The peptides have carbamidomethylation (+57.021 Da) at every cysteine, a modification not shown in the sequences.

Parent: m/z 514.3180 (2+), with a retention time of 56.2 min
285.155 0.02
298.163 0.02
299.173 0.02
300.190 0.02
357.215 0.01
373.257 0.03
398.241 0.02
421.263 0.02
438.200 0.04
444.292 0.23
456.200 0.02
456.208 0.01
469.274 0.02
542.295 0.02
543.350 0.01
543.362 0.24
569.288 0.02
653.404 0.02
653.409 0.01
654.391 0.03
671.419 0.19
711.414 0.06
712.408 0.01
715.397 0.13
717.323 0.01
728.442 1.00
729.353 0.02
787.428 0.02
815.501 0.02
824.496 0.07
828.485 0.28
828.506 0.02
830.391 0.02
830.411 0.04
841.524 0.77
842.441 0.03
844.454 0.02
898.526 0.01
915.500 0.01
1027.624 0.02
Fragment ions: 373.257 y3 +VVR | 444.292 y4 +A | 543.362 y5 +V | 671.419 y6 +Q | 728.442 y7 +G | 841.524 y8 +L | 421.263 y8^2 | 300.190 b3 +SVL | 357.215 b4 +G | 654.391 y6-NH3 | 711.414 y7-NH3 | 824.496 y8-NH3 | 1027.624 precursor | 285.155 internal-GQV | 299.173 internal-LGQ | 398.241 internal-VLGQ
Sequence: SVLGQVAVVR
Est. probability: 99%
Mods: none
Bonds covered: 6 of 9
Stretches of unproven order: S1-V2, V8-R10

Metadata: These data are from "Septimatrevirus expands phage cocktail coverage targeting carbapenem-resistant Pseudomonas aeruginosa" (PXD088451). Proteins were proteolysed with trypsin. Source instrument: timsTOF HT.